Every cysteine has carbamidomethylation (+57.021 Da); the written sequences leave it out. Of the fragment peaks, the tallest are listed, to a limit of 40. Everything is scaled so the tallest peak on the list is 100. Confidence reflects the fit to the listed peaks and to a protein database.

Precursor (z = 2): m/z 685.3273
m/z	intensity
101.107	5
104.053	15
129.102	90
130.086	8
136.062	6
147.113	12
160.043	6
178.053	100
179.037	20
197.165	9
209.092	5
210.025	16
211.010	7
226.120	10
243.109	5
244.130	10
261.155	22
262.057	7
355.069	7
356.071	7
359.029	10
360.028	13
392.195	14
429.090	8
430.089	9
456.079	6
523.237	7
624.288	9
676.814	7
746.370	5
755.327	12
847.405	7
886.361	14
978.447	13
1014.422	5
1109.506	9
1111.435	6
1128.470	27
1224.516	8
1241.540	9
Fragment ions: y1 = 147.113, y2 = 261.155, y3 = 392.195, y4 = 523.237, y5 = 624.288, y6 = 755.327, y7 = 886.361, y8 = 1014.422, y9 = 1128.470, y10 = 1241.540, b6 = 746.370, b7 = 847.405, b8 = 978.447, b9 = 1109.506, y1-H2O = 129.102, y1-NH3 = 130.086, y2-NH3 = 244.130, y9-NH3 = 1111.435, y10-NH3 = 1224.516, a1 = 101.107, precursor-NH3++ = 676.814, immonium M = 104.053
Putative IDs:
1. KINQMMTMMNK: 99%
Modifications: none
Formula: C55H100N16O16S4
Error: +1.1 ppm
Matched intensity: 56%
Bonds covered: 10 of 10
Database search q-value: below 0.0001
Protein match: UPF0154 protein SAV1343 (SAV1343, P67290)
Protein's organism: Staphylococcus aureus
Precursor neutral mass: 1368.640 Da

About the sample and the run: The biological source of the sample is Staphylococcus aureus. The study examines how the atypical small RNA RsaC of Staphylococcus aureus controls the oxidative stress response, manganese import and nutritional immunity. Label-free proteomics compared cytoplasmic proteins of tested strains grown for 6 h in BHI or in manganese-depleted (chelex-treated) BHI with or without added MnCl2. Sample details: material: cytoplasmic proteins; method: label-free nanoLC-MS/MS. The enzyme used for digestion was trypsin.